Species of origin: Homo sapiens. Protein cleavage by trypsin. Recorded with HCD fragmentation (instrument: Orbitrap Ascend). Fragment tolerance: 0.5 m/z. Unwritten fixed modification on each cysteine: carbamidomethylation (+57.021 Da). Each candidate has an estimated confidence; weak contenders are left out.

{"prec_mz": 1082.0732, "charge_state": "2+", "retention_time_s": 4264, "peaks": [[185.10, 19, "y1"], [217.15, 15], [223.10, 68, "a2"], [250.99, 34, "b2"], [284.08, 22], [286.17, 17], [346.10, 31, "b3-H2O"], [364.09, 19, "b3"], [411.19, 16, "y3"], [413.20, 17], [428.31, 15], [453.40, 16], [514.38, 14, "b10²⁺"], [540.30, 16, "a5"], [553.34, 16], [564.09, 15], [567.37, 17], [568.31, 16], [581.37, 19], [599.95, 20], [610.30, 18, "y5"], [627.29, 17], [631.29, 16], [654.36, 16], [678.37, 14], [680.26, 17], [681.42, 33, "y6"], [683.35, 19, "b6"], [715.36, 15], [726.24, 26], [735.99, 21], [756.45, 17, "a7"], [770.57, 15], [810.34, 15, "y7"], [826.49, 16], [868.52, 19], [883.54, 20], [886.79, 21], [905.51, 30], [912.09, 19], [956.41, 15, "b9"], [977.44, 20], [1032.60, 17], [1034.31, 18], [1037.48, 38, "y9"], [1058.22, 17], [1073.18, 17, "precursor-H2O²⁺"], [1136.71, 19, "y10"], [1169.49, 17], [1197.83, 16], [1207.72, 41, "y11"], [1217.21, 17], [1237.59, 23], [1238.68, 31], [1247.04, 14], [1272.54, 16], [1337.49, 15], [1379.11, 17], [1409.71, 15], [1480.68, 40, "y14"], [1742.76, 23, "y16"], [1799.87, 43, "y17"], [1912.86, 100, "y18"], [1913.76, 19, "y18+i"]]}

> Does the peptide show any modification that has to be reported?
Yes - a heavy SILAC label on R20.

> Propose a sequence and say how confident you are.
- HILGFDTGDAVLNEAAQILR(+10.01) (0.99)

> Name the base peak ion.
What appears at m/z 1912.86 is y18, namely the last 18 residues (LGFDTGDAVLNEAAQILR), charge 1+.

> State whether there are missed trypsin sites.
Count: 0.